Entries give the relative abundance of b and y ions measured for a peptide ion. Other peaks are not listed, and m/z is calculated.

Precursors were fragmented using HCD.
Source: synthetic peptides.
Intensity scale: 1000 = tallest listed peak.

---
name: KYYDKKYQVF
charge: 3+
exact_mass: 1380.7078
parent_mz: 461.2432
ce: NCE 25
productMz: [166.0863, 265.1547, 292.1656, 406.7369, 413.7265, 455.2289, 495.2582, 545.7820, 559.2875, 570.2559, 608.8217, 627.3137, 684.3715, 698.3508, 927.4935, 1090.5568]
h: [980, 90, 50, 130, 20, 70, 30, 70, 270, 140, 1000, 270, 30, 40, 20, 10]
assignment: ["y1", "y2", "b2", "y6^2+", "b6^2+", "b3", "b7^2+", "y8^2+", "b8^2+", "b4", "b9^2+", "y9^2+", "y5", "b5", "y7", "y8"]

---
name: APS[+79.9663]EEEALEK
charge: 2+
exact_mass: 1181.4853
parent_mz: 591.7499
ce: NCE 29
productMz: [147.1128, 169.0972, 276.1554, 336.0955, 389.2395, 460.2766, 556.2314, 589.3192, 594.1807, 718.3618, 723.2233, 794.2604, 847.4044, 907.3445, 1014.4027]
h: [130, 150, 100, 30, 50, 90, 1000, 110, 20, 150, 30, 40, 100, 20, 200]
assignment: ["y1", "b2", "y2", "b3", "y3", "y4", "y9^2+", "y5", "b5", "y6", "b6", "b7", "y7", "b8", "y8"]

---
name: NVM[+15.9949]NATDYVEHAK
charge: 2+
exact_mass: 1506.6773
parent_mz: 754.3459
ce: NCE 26
productMz: [147.1128, 214.1186, 218.1499, 355.2088, 361.1540, 475.1969, 484.2514, 546.2341, 574.2725, 583.3198, 645.7746, 647.2817, 647.7902, 681.2932, 697.3245, 746.3832, 762.3087, 861.4101, 925.3720, 962.4578, 1024.4404, 1033.4949, 1147.5378, 1153.4830, 1290.5419, 1294.5732, 1361.5791]
h: [40, 300, 110, 180, 270, 70, 210, 260, 20, 110, 20, 30, 1000, 10, 210, 260, 40, 240, 30, 650, 30, 310, 520, 20, 40, 410, 20]
assignment: ["y1", "b2", "y2", "y3", "b3", "b4", "y4", "b5", "y10^2+", "y5", "b11^2+", "b6", "y11^2+", "b12^2+", "y12^2+", "y6", "b7", "y7", "b8", "y8", "b9", "y9", "y10", "b10", "b11", "y11", "b12"]

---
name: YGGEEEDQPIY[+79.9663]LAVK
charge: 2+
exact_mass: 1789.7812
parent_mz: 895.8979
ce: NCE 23
productMz: [147.1128, 317.2183, 407.1561, 430.3024, 536.1987, 665.2413, 673.3320, 780.2682, 814.3662, 883.4689, 908.3268, 1011.5275, 1126.5544, 1255.5970, 1384.6396]
h: [90, 70, 200, 210, 70, 80, 200, 260, 90, 1000, 270, 250, 330, 90, 100]
assignment: ["y1", "y3", "b4", "y4", "b5", "b6", "y5", "b7", "y14^2+", "y7", "b8", "y8", "y9", "y10", "y11"]

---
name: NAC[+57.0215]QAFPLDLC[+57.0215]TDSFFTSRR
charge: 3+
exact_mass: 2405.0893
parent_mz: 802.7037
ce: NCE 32
productMz: [175.1190, 186.0873, 346.1180, 450.7379, 545.2137, 695.3326, 752.8461, 809.3881, 857.9145, 900.4686, 931.4487, 966.9673, 1030.9966, 1111.0118]
h: [80, 110, 150, 50, 60, 320, 30, 60, 1000, 100, 570, 570, 240, 190]
assignment: ["y1", "b2", "b3", "y7^2+", "b5", "y11^2+", "y12^2+", "y13^2+", "y14^2+", "y7", "y15^2+", "y16^2+", "y17^2+", "y18^2+"]

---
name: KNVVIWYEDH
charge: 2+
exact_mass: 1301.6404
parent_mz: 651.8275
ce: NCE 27
productMz: [156.0768, 243.1452, 271.1037, 342.2136, 400.1463, 441.2820, 554.3661, 563.2096, 740.4454, 749.2889, 862.3730, 903.5087, 961.4414, 1032.5513, 1060.5098, 1147.5782, 1174.5527]
h: [900, 190, 550, 370, 300, 380, 380, 560, 160, 1000, 850, 110, 640, 110, 410, 210, 420]
assignment: ["y1", "b2", "y2", "b3", "y3", "b4", "b5", "y4", "b6", "y5", "y6", "b7", "y7", "b8", "y8", "b9", "y9"]

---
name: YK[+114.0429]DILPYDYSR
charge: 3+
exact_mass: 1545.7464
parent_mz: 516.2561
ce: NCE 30
productMz: [136.0744, 175.1190, 261.1214, 262.1510, 400.6823, 406.2085, 422.7318, 425.2143, 521.2354, 540.2413, 634.3195, 703.3046, 747.4036, 800.3574]
h: [70, 50, 50, 30, 680, 40, 20, 250, 110, 510, 480, 510, 370, 1000]
assignment: ["immonium Y", "y1", "b3^2+", "y2", "y6^2+", "b2", "b6^2+", "y3", "b3", "y4", "b4", "y5", "b5", "y6"]

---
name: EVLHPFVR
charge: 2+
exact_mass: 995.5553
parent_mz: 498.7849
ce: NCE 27
productMz: [175.1190, 229.1183, 259.6579, 328.1874, 342.2024, 384.7294, 421.2558, 434.2636, 479.2613, 518.3085, 655.3674, 768.4515, 822.4509]
h: [50, 150, 10, 280, 20, 160, 20, 60, 120, 1000, 260, 180, 10]
assignment: ["y1", "b2", "y4^2+", "y5^2+", "b3", "y6^2+", "y3", "y7^2+", "b4", "y4", "y5", "y6", "b7"]

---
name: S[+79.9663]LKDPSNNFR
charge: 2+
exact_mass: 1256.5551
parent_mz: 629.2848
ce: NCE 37
productMz: [175.1190, 367.6826, 436.2303, 489.2436, 550.2732, 637.3052, 734.3580, 849.3849, 977.4799]
h: [30, 40, 10, 40, 20, 50, 1000, 240, 20]
assignment: ["y1", "y6^2+", "y3", "y8^2+", "y4", "y5", "y6", "y7", "y8"]

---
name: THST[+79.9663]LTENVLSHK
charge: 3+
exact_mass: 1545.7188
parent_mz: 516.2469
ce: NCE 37
productMz: [147.1128, 284.1717, 349.2032, 371.2037, 484.2878, 583.3562, 697.3992, 826.4418, 964.3772]
h: [560, 530, 120, 810, 1000, 580, 530, 210, 160]
assignment: ["y1", "y2", "y6^2+", "y3", "y4", "y5", "y6", "y7", "b8"]

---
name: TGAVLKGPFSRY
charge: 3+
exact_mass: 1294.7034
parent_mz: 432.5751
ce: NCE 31
productMz: [159.0764, 182.0812, 230.1135, 329.1819, 335.1714, 338.1823, 363.6821, 425.2143, 427.7296, 484.2716, 533.8058, 569.3244, 572.2827, 597.8351, 627.3824, 669.3355, 726.3569, 854.4519, 967.5359]
h: [450, 140, 170, 30, 90, 10, 20, 80, 440, 260, 160, 230, 90, 360, 10, 240, 1000, 300, 100]
assignment: ["b2", "y1", "b3", "b4", "y5^2+", "y2", "y6^2+", "y3", "y7^2+", "y8^2+", "y9^2+", "y10^2+", "y4", "y11^2+", "b7", "y5", "y6", "y7", "y8"]